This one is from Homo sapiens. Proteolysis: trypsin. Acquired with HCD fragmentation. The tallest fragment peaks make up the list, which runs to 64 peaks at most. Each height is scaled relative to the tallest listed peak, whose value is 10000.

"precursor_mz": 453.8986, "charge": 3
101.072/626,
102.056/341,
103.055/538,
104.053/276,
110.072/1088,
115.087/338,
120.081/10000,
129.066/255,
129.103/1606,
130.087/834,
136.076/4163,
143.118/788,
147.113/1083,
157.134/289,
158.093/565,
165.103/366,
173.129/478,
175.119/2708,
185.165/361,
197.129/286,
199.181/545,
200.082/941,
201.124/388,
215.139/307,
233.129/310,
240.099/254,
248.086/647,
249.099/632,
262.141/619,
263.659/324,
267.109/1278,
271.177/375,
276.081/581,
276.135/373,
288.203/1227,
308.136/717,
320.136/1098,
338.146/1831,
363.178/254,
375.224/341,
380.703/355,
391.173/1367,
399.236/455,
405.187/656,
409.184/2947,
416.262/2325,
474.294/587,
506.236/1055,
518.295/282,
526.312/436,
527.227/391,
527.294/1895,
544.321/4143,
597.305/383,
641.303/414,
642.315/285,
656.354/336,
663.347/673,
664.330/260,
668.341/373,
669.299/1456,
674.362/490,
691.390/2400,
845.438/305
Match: EHAAPYFQQLR (99%)
Chemical formula: C62H90N18O17 | Intensity explained: 71% | Backbone bonds with an ion: 9 of 10 | Protein's organism: Homo sapiens | Observed mass: 1358.674 Da | Residues the ladder does not order: E1-H2
Ions assigned:
101.072 immonium Q
102.056 a_1
110.072 immonium H
120.081 immonium F
136.076 immonium Y
158.093 y_1-NH3
175.119 y_1
249.099 b_2-H2O
267.109 b_2
271.177 y_2-NH3
276.135 int FQ
288.203 y_2
320.136 b_3-H2O
338.146 b_3
391.173 b_4-H2O
399.236 y_3-NH3
409.184 b_4
416.262 y_3
506.236 b_5
526.312 y_4-H2O
527.294 y_4-NH3
544.321 y_4
641.303 a_6
669.299 b_6
674.362 y_5-NH3
691.390 y_5